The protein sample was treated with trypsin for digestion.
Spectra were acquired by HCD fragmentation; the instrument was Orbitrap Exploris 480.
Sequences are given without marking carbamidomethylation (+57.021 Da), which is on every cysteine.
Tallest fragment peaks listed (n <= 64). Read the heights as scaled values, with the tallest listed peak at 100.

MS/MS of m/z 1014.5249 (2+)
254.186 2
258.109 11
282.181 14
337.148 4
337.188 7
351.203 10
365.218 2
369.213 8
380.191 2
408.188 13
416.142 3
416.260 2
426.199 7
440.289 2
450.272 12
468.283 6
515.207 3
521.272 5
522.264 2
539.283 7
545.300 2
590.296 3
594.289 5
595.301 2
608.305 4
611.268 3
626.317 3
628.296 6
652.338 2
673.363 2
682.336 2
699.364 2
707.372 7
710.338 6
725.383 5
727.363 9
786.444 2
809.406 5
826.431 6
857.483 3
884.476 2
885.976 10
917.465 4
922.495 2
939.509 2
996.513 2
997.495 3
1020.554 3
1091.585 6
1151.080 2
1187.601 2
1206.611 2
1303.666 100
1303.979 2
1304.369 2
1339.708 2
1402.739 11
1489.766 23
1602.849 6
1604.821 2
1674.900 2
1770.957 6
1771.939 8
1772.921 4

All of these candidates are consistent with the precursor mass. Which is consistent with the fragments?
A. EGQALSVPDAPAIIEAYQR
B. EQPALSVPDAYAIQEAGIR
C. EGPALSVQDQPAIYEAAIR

(B)
How many b and y ions does each candidate match? 0 for A, 19 for B and 0 for C.

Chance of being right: 0.99
Identified fragments:
- 1303.666: y12
- 1489.766: y14
- 282.181: internal-PAL
- 408.188: b4-H2O
- 1402.739: y13
- 258.109: b2
- 885.976: y17^2+
- 369.213: internal-PALS
- 707.372: b7-H2O
- 539.283: b5
- 426.199: b4
- 1091.585: y10
- 468.283: internal-PALSV
- 1602.849: y15
- 521.272: b5-H2O
- 725.383: b7
- 608.305: b6-H2O
- 337.148: b3-H2O
- 857.483: y8
- 626.317: b6
- 1020.554: y9
- 673.363: y6
- 652.338: y12^2+
- 416.260: y4
- 786.444: y7
- 595.301: y11-NH3^2+
- 545.300: y5
- 1206.611: y11